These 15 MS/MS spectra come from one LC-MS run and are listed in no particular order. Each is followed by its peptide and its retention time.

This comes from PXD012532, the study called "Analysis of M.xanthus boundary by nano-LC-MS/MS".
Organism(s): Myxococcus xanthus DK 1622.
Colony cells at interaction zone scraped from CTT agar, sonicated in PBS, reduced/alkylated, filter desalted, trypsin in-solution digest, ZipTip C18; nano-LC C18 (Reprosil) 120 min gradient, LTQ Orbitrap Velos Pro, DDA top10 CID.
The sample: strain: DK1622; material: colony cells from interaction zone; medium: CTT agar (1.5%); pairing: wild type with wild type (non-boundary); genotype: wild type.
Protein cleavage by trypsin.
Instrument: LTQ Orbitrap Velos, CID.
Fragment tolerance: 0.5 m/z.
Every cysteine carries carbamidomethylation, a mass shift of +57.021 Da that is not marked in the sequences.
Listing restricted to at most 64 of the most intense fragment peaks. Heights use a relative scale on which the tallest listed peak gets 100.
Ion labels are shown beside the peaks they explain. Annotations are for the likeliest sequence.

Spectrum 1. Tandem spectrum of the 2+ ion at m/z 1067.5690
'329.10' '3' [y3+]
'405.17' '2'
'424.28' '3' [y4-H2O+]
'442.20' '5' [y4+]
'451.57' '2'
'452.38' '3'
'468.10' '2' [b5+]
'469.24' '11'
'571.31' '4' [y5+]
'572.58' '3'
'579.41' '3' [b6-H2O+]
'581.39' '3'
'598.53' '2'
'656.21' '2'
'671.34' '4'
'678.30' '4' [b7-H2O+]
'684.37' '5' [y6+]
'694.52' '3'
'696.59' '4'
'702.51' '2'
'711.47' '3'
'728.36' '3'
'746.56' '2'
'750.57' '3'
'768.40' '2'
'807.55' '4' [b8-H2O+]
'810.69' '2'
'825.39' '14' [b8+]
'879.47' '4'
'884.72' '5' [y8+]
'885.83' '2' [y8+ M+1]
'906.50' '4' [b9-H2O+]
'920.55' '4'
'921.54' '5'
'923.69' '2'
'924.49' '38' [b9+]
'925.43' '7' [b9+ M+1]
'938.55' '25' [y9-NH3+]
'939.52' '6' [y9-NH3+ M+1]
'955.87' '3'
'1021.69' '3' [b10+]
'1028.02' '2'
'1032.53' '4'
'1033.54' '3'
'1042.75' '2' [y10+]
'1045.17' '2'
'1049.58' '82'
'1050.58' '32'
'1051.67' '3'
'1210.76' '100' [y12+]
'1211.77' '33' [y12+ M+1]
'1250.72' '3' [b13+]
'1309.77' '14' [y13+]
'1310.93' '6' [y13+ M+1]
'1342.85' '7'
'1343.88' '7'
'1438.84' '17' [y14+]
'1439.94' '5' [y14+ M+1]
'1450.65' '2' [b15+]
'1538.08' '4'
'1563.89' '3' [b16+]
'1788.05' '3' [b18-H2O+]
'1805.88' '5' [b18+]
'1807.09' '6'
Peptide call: VGPVDEVEVPASATVIELPGR - 99%
RT (min): 83.0

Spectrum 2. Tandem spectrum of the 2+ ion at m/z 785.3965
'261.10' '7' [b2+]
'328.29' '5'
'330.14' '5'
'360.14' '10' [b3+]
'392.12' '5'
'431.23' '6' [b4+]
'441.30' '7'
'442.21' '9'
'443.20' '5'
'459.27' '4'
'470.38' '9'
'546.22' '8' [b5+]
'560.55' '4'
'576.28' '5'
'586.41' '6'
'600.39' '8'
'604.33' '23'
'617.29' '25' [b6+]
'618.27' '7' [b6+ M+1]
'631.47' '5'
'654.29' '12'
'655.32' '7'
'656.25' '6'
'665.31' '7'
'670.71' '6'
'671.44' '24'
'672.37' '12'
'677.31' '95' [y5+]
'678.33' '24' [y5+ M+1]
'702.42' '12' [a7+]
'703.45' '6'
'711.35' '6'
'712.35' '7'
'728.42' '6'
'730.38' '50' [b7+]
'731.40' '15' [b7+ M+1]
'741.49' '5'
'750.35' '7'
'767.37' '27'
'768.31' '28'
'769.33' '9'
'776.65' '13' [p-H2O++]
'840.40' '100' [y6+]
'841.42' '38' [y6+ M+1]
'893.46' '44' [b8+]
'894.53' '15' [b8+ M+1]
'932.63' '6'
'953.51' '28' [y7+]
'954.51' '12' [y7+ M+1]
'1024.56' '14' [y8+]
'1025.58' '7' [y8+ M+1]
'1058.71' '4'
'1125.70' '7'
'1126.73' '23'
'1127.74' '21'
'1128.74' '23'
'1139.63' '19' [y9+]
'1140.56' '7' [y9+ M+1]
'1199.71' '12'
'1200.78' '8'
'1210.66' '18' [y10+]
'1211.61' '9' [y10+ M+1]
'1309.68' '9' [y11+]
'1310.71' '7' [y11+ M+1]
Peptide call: FIVADAIYPEFER - 99%
RT (min): 88.3

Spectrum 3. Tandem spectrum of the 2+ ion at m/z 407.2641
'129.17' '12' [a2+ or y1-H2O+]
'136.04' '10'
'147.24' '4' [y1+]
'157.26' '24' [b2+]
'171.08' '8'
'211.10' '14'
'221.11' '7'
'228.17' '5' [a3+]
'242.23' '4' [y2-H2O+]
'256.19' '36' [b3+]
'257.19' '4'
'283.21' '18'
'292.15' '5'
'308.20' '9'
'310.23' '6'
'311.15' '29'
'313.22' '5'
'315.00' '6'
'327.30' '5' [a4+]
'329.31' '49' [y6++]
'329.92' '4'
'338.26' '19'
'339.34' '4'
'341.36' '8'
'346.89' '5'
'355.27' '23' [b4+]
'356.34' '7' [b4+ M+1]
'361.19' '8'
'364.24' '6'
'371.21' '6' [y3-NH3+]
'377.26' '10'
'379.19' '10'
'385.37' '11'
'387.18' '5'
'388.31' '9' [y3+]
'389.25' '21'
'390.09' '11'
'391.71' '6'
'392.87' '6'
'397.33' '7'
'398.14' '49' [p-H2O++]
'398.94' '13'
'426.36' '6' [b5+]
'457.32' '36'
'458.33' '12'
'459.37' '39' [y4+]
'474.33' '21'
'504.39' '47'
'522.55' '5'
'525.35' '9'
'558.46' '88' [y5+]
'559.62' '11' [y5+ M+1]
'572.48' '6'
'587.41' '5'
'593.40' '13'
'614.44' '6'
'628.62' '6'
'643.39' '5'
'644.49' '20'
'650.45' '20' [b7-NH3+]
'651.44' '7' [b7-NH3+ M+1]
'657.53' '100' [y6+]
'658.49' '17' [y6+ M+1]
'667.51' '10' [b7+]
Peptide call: GVVVAQIK - 98%
RT (min): 46.2

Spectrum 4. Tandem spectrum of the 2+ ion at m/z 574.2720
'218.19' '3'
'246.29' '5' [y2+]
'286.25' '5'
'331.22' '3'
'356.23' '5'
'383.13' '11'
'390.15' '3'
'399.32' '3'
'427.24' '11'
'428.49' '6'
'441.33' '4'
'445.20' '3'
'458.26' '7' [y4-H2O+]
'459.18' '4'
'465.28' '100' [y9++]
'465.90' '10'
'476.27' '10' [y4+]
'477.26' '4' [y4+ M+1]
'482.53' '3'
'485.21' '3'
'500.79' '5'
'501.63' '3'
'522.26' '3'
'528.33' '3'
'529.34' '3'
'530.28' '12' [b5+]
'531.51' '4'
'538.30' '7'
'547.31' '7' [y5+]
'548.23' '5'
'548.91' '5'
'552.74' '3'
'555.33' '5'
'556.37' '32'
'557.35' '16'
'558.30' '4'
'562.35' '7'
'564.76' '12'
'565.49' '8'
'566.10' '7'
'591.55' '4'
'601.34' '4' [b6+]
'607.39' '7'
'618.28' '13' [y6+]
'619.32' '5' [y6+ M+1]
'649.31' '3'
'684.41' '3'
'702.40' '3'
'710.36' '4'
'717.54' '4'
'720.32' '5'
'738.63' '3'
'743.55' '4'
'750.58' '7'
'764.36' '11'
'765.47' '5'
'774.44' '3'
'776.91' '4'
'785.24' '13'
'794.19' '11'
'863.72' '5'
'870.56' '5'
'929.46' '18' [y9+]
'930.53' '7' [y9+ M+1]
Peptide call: FAPDVAADDAR - 99%
RT (min): 48.1

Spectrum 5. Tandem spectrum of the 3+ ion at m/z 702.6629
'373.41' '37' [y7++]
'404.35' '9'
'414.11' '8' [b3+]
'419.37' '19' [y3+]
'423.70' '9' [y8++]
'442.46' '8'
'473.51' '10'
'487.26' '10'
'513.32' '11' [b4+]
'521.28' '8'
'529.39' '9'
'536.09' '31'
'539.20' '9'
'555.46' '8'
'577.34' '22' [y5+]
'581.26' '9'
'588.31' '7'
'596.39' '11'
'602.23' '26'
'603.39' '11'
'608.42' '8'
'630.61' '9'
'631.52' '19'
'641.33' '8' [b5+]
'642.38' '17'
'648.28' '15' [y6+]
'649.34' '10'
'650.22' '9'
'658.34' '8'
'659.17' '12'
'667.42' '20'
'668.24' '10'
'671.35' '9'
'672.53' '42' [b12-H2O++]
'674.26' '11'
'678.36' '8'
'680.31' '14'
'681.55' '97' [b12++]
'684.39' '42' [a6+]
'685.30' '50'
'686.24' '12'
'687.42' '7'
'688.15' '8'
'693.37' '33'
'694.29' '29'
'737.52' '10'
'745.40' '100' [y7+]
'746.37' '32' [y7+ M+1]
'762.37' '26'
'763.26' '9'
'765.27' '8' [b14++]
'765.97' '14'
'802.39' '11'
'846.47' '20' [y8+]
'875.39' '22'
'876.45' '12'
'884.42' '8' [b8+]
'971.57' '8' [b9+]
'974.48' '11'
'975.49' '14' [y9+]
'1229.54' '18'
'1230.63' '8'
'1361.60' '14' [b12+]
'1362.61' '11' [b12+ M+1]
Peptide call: YHIVQAGDSCETPAGTFPR - 99%
RT (min): 59.2

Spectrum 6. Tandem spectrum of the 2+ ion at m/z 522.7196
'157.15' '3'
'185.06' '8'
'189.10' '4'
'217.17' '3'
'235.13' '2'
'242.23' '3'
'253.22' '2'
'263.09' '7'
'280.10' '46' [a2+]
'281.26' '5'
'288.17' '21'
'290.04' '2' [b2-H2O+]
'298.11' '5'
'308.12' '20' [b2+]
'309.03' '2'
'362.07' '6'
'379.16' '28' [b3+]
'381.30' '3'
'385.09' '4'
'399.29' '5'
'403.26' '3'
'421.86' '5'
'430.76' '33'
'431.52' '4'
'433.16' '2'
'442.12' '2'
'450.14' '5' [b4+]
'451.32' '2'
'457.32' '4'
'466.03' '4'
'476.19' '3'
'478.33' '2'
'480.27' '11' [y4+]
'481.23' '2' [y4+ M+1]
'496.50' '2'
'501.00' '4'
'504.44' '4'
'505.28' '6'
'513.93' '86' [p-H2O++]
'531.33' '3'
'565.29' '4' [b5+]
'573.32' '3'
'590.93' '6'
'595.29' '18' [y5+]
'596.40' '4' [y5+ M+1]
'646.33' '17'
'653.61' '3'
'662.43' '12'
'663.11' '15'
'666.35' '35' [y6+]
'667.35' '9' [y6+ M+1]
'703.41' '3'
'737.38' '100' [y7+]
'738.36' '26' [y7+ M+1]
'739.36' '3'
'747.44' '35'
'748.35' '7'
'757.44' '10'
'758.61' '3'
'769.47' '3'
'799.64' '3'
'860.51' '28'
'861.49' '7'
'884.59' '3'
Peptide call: CFAADMAMK - 99%
RT (min): 57.7

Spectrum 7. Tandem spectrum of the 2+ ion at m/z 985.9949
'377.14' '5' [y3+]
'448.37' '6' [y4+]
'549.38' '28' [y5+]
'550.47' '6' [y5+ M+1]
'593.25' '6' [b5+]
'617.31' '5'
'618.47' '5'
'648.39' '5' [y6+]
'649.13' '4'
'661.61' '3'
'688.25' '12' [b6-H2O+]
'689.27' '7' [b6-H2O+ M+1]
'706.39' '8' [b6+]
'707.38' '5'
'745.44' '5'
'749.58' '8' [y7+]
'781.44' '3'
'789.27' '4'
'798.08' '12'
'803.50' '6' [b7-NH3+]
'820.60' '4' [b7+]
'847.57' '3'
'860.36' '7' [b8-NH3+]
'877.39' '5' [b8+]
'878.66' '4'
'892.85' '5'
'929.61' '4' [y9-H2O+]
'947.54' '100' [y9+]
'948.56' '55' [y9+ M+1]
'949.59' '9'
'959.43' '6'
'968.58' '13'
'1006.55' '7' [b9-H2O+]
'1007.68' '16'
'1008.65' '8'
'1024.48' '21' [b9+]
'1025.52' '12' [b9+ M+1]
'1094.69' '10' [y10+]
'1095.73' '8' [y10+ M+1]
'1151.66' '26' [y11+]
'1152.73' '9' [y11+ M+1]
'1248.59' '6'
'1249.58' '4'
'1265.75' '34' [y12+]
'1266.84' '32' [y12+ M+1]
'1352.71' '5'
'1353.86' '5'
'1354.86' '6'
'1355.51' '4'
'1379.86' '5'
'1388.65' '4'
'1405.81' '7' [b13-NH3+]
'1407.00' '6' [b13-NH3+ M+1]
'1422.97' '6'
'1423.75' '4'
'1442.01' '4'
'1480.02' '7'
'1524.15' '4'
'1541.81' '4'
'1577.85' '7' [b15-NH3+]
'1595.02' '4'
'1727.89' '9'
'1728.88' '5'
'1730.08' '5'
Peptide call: DYVNTLNGFPTTVTATTR - 99%
RT (min): 77.7

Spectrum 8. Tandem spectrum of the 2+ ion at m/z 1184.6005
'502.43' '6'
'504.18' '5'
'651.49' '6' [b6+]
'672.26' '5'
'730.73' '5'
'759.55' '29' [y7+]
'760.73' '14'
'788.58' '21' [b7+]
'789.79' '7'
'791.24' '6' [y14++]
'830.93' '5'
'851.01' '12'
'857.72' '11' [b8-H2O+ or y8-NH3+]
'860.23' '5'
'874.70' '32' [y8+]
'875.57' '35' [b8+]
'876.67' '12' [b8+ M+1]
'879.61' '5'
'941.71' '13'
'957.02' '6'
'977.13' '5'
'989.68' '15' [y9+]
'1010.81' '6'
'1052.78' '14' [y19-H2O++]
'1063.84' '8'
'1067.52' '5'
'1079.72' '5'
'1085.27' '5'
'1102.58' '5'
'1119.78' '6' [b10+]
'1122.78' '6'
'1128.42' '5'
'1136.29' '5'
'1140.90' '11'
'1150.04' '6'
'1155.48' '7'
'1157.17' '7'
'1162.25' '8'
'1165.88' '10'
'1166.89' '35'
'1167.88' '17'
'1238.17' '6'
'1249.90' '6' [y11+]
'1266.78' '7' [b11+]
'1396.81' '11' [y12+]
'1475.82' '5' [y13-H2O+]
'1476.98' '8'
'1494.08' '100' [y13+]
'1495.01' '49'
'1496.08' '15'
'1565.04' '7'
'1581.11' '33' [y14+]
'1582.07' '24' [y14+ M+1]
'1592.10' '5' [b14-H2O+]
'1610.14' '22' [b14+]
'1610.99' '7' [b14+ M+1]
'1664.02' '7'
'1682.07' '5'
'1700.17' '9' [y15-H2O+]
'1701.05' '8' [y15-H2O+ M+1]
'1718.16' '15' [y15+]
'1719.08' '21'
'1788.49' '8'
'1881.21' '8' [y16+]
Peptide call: VFIGAYHSPFFLDDAQGTLNR - 90%
RT (min): 89.4

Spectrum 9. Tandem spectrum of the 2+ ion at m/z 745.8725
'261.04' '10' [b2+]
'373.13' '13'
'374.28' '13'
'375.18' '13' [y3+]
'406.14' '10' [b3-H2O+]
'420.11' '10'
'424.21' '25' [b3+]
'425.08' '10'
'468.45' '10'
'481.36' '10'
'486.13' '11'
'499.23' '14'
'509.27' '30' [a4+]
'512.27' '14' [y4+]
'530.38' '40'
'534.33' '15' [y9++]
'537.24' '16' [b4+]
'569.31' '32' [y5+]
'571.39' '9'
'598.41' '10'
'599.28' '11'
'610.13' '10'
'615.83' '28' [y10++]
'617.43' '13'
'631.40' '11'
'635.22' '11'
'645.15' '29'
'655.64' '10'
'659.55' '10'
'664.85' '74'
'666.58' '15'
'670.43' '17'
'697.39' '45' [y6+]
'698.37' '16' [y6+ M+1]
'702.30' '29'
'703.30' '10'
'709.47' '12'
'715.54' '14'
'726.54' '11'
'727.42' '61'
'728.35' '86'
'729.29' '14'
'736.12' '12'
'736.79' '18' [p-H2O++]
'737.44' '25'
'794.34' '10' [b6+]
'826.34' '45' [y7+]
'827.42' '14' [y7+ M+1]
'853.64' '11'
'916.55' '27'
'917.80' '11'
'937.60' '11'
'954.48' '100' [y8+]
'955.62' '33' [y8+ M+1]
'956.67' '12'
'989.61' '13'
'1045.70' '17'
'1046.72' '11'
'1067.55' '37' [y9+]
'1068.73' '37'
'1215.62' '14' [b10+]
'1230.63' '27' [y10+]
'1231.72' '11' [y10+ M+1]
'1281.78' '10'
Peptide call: YPYIQEQGHVTR - 99%
RT (min): 49.2

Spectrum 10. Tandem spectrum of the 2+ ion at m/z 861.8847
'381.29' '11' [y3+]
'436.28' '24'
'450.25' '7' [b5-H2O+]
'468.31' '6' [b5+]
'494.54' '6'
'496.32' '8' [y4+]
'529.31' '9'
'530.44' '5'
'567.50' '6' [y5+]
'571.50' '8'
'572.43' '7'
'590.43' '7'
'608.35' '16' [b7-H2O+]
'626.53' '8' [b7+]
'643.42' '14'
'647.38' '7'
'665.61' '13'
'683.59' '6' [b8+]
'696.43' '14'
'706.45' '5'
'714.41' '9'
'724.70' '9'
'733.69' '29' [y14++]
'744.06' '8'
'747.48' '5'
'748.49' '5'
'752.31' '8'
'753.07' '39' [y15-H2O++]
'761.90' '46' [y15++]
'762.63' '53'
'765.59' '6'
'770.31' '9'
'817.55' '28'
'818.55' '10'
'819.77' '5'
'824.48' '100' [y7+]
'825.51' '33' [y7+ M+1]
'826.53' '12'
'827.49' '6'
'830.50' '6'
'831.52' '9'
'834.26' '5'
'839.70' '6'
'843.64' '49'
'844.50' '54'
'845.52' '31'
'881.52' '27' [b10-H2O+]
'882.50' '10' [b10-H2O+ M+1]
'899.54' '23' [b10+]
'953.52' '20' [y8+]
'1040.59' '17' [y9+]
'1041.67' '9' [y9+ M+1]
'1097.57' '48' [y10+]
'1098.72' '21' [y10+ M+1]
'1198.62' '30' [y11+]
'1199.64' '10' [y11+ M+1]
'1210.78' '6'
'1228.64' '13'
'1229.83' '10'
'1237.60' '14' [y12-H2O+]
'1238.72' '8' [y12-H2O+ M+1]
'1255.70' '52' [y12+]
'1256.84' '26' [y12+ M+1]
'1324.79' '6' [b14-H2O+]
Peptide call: AEGPLGTGSEPCADFSK - 99%
RT (min): 60.0

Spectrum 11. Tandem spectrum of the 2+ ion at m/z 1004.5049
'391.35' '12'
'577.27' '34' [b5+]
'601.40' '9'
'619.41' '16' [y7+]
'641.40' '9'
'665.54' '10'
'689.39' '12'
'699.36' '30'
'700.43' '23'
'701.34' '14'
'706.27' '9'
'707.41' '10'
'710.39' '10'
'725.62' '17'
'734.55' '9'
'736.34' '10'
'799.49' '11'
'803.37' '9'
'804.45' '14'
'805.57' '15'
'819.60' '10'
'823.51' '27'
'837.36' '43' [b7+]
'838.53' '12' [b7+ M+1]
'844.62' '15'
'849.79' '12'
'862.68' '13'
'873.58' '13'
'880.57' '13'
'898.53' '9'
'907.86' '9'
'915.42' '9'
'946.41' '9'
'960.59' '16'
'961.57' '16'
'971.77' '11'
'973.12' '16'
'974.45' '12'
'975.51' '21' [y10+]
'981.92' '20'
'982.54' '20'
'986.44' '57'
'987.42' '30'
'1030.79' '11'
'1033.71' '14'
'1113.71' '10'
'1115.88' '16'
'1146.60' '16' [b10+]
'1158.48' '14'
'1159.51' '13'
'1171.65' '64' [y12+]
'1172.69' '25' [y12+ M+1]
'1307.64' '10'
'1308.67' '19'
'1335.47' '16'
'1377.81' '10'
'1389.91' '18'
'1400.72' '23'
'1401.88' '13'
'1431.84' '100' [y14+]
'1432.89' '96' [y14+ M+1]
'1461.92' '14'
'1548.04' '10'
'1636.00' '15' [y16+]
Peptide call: KDEGFPYPVLQDASGTVGK - 99%
RT (min): 76.0

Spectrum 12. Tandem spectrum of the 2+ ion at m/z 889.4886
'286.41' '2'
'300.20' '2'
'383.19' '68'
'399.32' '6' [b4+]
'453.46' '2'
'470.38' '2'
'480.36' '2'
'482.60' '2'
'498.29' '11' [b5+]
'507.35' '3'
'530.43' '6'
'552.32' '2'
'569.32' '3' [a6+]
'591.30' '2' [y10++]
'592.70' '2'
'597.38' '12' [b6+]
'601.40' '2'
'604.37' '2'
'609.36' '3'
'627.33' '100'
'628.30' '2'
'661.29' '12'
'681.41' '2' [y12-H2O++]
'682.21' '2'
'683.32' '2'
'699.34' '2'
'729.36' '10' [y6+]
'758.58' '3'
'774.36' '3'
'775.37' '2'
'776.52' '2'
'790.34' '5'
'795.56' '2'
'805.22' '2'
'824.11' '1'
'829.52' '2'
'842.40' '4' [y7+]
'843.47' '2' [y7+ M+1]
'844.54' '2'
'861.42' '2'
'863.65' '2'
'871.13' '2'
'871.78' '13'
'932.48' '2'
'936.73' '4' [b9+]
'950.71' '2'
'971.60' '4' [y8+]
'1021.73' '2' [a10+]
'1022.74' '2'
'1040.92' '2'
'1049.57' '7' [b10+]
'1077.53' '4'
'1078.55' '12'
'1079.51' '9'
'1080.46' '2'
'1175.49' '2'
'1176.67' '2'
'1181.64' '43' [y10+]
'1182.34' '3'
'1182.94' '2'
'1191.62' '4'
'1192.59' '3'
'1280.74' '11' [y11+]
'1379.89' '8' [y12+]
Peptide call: DLAVVVPLELPNDEVR - 99%
RT (min): 90.5

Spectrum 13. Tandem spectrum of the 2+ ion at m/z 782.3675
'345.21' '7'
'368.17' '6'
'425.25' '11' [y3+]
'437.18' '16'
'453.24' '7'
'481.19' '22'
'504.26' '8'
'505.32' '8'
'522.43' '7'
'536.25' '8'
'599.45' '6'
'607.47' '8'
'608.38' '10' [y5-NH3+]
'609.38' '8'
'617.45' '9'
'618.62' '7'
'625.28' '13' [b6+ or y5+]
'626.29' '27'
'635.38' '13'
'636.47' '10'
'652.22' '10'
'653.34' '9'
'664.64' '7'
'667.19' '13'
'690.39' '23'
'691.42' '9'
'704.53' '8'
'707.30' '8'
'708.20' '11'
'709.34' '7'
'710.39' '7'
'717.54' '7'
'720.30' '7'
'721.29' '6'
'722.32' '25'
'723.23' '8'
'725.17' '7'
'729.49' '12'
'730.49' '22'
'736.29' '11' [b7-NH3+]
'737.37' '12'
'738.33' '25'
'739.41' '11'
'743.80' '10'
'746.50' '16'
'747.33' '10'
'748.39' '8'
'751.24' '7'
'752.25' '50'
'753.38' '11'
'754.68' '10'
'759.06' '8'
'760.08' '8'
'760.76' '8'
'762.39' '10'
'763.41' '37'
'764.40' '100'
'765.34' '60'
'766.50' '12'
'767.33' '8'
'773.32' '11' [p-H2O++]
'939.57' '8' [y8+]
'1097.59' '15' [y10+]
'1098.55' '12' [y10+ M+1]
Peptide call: AEEHGTQADAEIHR - 90%
RT (min): 37.6

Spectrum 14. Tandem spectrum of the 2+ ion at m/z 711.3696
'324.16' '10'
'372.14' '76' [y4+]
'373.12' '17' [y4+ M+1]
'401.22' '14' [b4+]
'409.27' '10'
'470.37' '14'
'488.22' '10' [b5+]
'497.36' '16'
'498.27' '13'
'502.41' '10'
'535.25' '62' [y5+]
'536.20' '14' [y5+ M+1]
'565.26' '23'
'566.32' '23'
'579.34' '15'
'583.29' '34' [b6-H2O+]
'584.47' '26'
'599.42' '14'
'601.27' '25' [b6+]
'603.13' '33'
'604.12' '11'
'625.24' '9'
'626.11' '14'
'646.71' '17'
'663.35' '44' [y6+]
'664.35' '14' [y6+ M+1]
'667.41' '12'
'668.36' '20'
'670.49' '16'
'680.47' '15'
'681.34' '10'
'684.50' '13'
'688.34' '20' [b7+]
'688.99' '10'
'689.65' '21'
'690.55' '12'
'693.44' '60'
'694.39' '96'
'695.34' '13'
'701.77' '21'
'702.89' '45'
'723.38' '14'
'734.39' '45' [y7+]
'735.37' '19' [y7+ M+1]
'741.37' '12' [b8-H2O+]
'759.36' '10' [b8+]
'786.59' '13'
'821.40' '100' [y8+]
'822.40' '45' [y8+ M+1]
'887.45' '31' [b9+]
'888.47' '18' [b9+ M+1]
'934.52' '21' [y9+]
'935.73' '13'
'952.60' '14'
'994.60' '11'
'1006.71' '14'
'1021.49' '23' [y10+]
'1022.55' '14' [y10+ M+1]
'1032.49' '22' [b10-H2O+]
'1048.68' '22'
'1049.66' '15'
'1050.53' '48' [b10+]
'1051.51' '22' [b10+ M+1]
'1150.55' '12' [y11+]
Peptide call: ATVESLSAQYPGAK - 99%
RT (min): 55.7

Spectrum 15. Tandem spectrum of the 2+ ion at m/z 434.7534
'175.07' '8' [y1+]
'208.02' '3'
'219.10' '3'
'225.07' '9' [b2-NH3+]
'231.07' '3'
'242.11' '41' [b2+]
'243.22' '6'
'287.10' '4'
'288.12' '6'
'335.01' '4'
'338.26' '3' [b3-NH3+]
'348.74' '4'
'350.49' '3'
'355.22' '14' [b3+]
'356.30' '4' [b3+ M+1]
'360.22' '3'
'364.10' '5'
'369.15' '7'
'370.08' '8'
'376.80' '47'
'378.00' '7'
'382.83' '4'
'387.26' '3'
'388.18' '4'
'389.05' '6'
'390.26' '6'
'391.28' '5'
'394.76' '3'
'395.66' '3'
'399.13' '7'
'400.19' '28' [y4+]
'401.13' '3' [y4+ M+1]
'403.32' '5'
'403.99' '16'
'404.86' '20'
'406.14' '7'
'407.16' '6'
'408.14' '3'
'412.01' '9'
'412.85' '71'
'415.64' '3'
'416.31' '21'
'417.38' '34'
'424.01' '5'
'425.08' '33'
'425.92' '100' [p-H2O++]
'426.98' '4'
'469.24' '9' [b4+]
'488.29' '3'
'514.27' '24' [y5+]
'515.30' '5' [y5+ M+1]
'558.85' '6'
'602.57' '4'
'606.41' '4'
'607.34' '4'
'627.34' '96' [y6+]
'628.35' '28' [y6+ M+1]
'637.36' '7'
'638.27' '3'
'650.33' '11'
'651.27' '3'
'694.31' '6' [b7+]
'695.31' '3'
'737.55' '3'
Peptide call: LQLNPGAR - 95%
RT (min): 45.0